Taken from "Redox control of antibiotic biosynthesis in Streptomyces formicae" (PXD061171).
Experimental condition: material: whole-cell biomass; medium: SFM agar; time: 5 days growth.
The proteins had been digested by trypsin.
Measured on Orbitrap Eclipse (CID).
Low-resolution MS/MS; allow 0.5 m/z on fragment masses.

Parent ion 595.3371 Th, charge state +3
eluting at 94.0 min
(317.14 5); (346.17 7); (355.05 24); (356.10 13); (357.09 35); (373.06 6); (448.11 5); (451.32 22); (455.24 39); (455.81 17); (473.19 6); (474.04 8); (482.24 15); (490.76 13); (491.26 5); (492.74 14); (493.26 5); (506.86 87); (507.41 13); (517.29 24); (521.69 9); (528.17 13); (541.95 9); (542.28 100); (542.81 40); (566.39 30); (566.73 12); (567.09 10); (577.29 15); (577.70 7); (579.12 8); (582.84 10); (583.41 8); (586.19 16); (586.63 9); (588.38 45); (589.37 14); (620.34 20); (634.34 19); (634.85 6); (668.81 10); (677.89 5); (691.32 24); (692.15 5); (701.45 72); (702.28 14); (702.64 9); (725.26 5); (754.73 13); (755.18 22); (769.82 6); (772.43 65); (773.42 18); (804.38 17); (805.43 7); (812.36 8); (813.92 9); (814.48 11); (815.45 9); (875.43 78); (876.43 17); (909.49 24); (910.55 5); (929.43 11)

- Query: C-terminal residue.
  Arginine, i.e. R.

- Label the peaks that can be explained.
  {"317.14": "y3", "517.29": "y5", "588.38": "y6", "701.45": "y7", "772.43": "y8", "909.49": "y9", "455.24": "y9^2", "490.76": "y10^2", "582.84": "y12^2", "491.26": "b2", "620.34": "b3", "691.32": "b4", "346.17": "b4^2", "804.38": "b5", "875.43": "b6", "506.86": "b7^2", "542.28": "b8^2", "634.34": "b10^2", "677.89": "b11^2", "769.82": "b13^2", "473.19": "b2-H2O", "668.81": "b11-H2O^2", "589.37": "y6 13C", "692.15": "b4 13C", "702.28": "y7 13C", "773.42": "y8 13C", "876.43": "b6 13C", "910.55": "y9 13C"}

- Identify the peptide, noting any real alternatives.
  {"(tmtpro)-DAEALAHAIASIAAR": "99%"}

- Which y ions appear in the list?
  y3, y5, y6, y7, y8, y9, y10 and y12.